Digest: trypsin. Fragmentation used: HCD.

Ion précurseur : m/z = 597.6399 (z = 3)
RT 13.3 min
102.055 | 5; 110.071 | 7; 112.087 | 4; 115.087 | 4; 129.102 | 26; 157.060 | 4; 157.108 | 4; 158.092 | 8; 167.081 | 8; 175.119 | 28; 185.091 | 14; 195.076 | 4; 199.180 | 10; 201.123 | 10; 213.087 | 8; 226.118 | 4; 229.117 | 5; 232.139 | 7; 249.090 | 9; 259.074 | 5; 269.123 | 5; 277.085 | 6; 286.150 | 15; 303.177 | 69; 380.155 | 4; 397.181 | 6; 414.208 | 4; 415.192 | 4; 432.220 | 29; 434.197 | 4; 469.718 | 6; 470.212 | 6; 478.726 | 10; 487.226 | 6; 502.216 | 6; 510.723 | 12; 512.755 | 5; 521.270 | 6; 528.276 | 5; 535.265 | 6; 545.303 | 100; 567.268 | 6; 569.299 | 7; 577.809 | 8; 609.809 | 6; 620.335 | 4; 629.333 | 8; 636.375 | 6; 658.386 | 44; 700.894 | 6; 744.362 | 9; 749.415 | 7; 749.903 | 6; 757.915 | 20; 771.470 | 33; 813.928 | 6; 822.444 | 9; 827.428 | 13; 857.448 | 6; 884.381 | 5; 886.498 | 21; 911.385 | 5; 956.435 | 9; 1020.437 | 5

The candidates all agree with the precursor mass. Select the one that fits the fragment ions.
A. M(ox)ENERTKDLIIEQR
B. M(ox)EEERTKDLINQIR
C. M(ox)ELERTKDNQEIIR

Option A. Series b and y, matched ions: 15 for A, 4 for B and 6 for C.

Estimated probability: 99%
Peak assignments: 545.303 y4, 303.177 y2, 658.386 y5, 771.470 y6, 432.220 y3, 175.119 y1, 886.498 y7, 757.915 y12++, 286.150 y2-NH3, 510.723 b8++, 201.123 internal DL-CO, 249.090 a2, 822.444 y13++, 158.092 y1-NH3, 213.087 b2-CH4SO, 813.928 y13-NH3++, 636.375 y10++, 567.268 b9++, 277.085 b2, 700.894 y11++, 528.276 y4-NH3, 102.055 immonium E, 1020.437 b8, 259.074 b2-H2O, 229.117 internal DL, 415.192 y3-NH3, 157.108 y1-H2O, 112.087 immonium R-NH3, 414.208 y3-H2O, 380.155 b6-H2O++